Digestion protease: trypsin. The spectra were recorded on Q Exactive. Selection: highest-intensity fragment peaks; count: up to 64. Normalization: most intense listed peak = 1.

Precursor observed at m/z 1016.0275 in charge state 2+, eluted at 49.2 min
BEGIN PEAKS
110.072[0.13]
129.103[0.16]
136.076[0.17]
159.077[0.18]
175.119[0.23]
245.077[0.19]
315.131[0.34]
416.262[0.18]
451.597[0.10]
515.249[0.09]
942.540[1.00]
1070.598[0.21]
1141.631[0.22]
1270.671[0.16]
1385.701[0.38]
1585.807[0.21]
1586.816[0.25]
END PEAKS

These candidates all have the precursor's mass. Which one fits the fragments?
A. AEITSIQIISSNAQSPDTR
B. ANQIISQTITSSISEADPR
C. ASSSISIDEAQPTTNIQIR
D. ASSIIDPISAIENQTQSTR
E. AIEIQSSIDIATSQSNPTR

Option C: ASSSISIDEAQPTTNIQIR. Matched b and y ions by option: 1 for A, 2 for B, 9 for C, 2 for D and 2 for E.

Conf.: 99%
Annotation:
b2	159.077
y1	175.119
int(DE)	245.077
b4-H2O	315.131
y3	416.262
b6-H2O	515.249
y8	942.540
y9	1070.598
y10	1141.631
y11	1270.671
y12	1385.701
y14	1585.807
y14 iso1	1586.816